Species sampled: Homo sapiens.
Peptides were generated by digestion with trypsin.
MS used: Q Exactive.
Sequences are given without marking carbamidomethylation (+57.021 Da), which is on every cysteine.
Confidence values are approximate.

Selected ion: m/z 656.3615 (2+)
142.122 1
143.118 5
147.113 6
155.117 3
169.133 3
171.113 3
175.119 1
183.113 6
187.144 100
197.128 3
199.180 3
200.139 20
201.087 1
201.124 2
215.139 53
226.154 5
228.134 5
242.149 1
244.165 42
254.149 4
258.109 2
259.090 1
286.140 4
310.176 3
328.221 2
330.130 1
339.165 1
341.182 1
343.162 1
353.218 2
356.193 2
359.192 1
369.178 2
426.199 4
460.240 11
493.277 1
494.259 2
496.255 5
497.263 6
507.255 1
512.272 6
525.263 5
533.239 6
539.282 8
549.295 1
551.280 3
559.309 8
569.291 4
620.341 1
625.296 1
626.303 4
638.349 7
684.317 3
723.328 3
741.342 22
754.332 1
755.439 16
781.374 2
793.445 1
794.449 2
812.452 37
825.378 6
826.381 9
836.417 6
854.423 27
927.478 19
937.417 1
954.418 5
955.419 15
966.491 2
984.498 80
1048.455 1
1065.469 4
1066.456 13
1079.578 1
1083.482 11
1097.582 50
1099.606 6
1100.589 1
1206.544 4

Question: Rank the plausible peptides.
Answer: TLLGDGPVVTDPK
Reliability: 0.99

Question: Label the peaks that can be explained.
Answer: 187.144 a2+; 984.498 y10+; 215.139 b2+; 1097.582 y11+; 244.165 y2+; 812.452 y8+; 927.478 y9+; 460.240 y4+; 559.309 y5+; 539.282 b6-H2O+; 147.113 y1+; 512.272 PVVTD internal; 183.113 VT-H2O internal; 143.118 LG-CO internal; 226.154 y2-H2O+; 286.140 LGD internal; 254.149 GPV internal; 171.113 LG internal; 197.128 b2-H2O+; 353.218 GPVV internal; 966.491 y10-H2O+; 328.221 b3+; 201.124 VT internal; 369.178 DGPV internal; 341.182 y3-H2O+; 343.162 LGDG internal; 359.192 y3+; 1079.578 y11-H2O+; 549.295 y11++

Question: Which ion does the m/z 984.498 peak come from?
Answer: The signal at m/z 984.498 is annotated y10+: the last 10 residues (GDGPVVTDPK), charge 1+.